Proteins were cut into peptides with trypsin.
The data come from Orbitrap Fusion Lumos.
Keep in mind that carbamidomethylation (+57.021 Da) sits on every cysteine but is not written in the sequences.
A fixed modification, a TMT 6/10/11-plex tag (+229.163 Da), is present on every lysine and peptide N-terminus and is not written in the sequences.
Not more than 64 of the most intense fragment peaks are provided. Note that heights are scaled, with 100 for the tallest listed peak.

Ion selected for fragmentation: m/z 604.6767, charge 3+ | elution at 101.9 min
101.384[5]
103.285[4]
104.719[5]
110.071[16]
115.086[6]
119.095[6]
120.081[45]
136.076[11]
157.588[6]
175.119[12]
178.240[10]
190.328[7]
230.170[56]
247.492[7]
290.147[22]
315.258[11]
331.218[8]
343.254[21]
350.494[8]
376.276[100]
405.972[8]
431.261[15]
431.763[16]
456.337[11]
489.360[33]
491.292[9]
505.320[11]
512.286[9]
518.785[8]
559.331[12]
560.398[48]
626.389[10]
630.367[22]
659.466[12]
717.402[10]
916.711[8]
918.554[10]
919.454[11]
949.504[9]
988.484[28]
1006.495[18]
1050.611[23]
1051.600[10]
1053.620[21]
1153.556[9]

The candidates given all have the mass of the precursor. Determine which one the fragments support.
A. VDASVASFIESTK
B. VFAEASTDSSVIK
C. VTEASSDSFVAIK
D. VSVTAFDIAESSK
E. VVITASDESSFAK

VTEASSDSFVAIK, choice C. For the b and y ions, the match counts are 1 for A, 2 for B, 10 for C, 2 for D and 1 for E.

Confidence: near certain
Peaks accounted for:
120.081  F immonium
230.170  intact tag
376.276  y1
489.360  y2
559.331  b3
560.398  y3
630.367  b4
659.466  y4
717.402  b5
919.454  b7
988.484  b8-H2O
1006.495  b8
1153.556  b9